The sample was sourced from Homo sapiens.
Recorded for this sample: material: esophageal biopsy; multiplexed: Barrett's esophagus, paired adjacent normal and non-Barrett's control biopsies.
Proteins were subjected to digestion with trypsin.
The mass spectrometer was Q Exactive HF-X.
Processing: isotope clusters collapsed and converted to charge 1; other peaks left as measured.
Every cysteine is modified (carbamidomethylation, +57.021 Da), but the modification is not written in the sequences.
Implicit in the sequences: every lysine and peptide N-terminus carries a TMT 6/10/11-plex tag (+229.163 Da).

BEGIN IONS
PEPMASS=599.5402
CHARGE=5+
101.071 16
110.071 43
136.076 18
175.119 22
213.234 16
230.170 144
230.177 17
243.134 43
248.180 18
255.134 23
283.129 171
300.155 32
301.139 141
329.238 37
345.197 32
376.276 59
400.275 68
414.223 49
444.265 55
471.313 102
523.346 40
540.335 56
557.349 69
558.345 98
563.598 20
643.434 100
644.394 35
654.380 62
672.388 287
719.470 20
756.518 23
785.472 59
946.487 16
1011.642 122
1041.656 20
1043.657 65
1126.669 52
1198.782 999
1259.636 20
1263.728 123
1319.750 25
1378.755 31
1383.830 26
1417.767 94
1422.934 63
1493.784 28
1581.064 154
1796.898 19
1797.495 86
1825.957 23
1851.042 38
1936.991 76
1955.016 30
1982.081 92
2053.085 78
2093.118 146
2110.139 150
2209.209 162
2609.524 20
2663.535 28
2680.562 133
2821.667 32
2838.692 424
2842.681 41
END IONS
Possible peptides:
- VAASNIVQMKDDHDKMFK (0.99)
Mods: only the fixed ones
Monoisotopic mass: 2992.6650 Da
Matched intensity: 38%
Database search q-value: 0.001
Source protein: Proteasome subunit beta type-2 (PSMB2, P49721)
Precursor neutral mass: 2992.665 Da
Assigned peaks:
b5 672.388
y12 2209.209
y11 2110.139
y11-17 2093.118
intact tag 230.170
y6 1263.728
y4 1011.642
b3 471.313
b4 558.345
y10 1982.081
b2 400.275
y3 654.380
b6 785.472
y1 376.276
b4-18 540.335
y5 1126.669
imm. H 110.071
y2 523.346
y9 1851.042
b1 329.238
a5 644.394
y7 1378.755
y8 1493.784
imm. Q 101.071